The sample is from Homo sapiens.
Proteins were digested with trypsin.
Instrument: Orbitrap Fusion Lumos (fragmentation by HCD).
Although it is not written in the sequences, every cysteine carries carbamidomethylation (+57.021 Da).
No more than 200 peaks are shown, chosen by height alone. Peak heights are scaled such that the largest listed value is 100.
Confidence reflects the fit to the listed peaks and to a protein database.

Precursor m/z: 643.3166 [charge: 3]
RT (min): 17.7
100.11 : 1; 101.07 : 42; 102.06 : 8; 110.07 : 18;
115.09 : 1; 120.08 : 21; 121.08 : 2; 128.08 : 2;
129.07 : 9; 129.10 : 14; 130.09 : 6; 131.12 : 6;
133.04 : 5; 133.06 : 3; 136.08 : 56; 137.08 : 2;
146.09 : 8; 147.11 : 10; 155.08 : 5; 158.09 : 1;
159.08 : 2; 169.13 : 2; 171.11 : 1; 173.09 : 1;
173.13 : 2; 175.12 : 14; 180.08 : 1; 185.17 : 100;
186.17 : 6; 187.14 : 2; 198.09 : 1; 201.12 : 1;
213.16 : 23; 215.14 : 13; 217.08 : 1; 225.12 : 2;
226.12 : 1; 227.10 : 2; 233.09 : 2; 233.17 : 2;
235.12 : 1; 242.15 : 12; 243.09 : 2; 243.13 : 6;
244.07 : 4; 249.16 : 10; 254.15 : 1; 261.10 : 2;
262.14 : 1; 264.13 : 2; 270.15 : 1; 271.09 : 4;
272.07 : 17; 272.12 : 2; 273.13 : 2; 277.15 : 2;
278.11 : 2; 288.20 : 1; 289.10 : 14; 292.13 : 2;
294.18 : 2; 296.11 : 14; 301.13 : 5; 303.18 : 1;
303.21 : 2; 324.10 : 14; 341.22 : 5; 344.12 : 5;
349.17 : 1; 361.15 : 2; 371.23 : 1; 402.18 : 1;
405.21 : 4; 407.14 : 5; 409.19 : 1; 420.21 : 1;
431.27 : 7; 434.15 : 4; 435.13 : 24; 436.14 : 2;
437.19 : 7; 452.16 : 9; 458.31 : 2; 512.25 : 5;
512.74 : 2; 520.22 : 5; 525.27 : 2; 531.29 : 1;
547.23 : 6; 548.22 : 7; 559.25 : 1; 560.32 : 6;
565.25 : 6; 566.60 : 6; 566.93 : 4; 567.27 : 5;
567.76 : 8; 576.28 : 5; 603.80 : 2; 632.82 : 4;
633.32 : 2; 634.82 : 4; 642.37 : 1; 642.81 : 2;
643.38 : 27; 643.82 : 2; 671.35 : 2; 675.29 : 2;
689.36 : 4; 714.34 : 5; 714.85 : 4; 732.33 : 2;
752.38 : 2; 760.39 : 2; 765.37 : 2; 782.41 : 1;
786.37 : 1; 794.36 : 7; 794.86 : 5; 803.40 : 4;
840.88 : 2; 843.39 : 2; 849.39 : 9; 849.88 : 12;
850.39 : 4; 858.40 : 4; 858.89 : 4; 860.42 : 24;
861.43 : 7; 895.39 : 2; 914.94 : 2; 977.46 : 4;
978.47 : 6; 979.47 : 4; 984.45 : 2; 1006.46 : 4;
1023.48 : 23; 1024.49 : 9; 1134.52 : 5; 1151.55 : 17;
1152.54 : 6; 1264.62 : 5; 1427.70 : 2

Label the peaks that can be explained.
101.07: Imm-Q, 102.06: Imm-E, 129.10: y1-H2O, 130.09: y1-NH3, 133.04: Imm-C(cam), 136.08: Imm-Y, 137.08: Imm-Y isotope, 147.11: y1, 185.17: a2, 186.17: a2 isotope, 213.16: b2, 242.15: internal IQ, 249.16: internal YI-CO, 261.10: internal QC-CO, 264.13: internal QY-CO, 277.15: internal YI, 289.10: internal QC, 292.13: internal QY, 296.11: internal CY-CO, 303.21: y2, 324.10: internal CY, 341.22: b3, 402.18: internal IQC, 405.21: internal YIQ, 431.27: y3, 437.19: internal CYI, 452.16: internal QCY, 512.25: y8^2+, 560.32: y4, 565.25: internal IQCY, 567.27: y9-H2O^2+, 567.76: y9-NH3^2+, 576.28: y9^2+, 632.82: y10^2+, 633.32: y10^2+ isotope, 671.35: y5-H2O, 689.36: y5, 714.34: y11^2+, 786.37: y6-NH3, 794.36: y12^2+, 794.86: y12^2+ isotope, 803.40: y6, 843.39: y7-NH3, 849.39: y13-H2O^2+, 849.88: y13-NH3^2+, 850.39: y13-NH3^2+ isotope, 858.40: y13^2+, 860.42: y7, 861.43: y7 isotope, 914.94: y14^2+, 1006.46: y8-NH3, 1023.48: y8, 1024.49: y8 isotope, 1134.52: y9-NH3, 1151.55: y9, 1152.54: y9 isotope, 1264.62: y10, 1427.70: y11

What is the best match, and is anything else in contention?
VIQCYIQYGNEEQRK
Probability: 0.99
Alternatives: none

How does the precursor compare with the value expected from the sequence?
The calculated m/z is 643.3159, so the error is +1.1 ppm.

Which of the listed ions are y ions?
y1, y2, y3, y4, y5, y6, y7, y8, y9, y10, y11, y12, y13 and y14.

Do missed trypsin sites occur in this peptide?
Cleavage was missed after R14, for a total of 1.

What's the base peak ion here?
The ion a2 gives the peak at m/z 185.17; it corresponds to the first 2 residues (VI), charge 1+, minus CO.